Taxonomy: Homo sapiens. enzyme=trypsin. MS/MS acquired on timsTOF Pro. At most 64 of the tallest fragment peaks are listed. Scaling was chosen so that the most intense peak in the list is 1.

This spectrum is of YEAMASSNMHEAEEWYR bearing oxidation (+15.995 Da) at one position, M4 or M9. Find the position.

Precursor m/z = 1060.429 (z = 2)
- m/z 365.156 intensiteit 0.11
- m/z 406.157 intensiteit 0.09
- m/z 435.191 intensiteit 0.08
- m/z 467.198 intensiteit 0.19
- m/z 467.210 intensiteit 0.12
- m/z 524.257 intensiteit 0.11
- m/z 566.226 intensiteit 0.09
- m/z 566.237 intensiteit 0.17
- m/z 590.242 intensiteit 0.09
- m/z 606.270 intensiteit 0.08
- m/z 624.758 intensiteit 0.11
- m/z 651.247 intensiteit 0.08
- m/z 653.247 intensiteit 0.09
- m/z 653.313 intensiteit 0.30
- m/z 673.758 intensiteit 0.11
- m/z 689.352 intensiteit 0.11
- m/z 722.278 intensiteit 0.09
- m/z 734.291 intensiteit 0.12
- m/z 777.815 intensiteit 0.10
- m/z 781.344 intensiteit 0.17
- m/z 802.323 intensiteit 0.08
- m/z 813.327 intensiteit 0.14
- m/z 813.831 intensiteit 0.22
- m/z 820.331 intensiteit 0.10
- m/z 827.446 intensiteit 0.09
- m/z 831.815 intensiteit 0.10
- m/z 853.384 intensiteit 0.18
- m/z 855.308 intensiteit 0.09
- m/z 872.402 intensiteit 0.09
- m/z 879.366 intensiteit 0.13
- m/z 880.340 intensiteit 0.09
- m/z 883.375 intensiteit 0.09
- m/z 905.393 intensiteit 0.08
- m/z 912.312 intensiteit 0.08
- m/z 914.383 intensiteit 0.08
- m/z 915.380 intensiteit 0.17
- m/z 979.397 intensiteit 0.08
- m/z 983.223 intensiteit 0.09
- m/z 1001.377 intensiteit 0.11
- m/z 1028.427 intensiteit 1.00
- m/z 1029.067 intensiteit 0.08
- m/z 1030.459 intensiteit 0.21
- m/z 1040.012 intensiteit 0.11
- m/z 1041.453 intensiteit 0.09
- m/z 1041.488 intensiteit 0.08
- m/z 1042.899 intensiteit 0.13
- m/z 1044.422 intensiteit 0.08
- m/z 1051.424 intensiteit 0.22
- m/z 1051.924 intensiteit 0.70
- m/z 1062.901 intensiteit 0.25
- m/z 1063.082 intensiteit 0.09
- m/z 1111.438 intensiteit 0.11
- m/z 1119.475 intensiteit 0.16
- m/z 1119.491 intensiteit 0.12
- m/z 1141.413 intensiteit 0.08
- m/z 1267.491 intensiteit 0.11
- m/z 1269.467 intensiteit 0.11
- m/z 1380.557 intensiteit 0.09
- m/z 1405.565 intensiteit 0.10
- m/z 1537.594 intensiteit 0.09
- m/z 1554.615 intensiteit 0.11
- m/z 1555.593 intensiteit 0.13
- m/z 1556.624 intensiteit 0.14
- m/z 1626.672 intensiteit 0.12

YEAMASSNM(+15.99)HEAEEWYR, modified at M9. When tested against y12^2 at 777.815, y13^2 at 813.327 and y12 at 1554.615, the placement at M9 holds and the placement at M4 does not.

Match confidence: almost certain, 99%
Marked peaks: y3 at 524.257, b5 at 566.226, y9-18^2 at 624.758, y4 at 653.313, b7-18 at 722.278, b13^2 at 734.291, y12^2 at 777.815, y13^2 at 813.327, y13^2 isotope at 813.831, y6 at 853.384, y15^2 at 914.383, b9 at 1001.377, precursor-64^2 at 1028.427, precursor-18^2 at 1051.424, precursor-17^2 at 1051.924, y8 at 1119.491, b11 at 1267.491, y10 at 1380.557, y12-17 at 1537.594, y12 at 1554.615